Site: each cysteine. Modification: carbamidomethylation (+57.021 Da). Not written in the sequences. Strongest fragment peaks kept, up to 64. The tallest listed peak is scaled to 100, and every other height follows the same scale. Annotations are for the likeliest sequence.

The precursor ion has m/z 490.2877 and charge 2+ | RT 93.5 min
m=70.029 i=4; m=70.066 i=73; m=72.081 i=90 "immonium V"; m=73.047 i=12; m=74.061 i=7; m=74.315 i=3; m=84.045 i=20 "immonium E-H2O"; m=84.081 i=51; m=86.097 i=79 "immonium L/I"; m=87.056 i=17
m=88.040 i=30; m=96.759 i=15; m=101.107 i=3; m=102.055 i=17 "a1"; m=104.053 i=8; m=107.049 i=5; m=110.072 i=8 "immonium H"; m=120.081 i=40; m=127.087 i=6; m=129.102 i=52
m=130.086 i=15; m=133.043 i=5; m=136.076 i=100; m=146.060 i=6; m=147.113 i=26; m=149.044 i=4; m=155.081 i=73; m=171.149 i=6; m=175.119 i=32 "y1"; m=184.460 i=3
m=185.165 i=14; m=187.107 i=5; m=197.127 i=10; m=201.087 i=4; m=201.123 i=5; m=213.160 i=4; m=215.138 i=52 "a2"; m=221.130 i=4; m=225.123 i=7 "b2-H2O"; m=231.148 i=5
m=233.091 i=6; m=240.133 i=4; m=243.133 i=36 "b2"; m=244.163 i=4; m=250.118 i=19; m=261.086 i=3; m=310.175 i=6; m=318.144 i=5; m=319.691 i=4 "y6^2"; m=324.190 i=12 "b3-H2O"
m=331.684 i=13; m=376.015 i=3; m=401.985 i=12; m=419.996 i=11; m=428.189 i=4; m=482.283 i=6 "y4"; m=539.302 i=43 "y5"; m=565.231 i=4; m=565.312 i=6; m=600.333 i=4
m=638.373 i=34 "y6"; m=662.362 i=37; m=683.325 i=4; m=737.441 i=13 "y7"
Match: ELVVGGLHR
Confidence: 99%
Also possible: none
Modified residues: none
Calculated mass: 978.5611 Da
Mass error: -0.2 ppm
Share of listed intensity explained: 37%
Bonds covered: 5 of 8
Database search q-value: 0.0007
Measured neutral mass: 978.561 Da

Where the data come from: Taxon: Trichoplax sp. H2. Experimental condition: material: whole animals. Enzymatic digestion was performed using trypsin. Data were collected with HCD fragmentation on Q Exactive.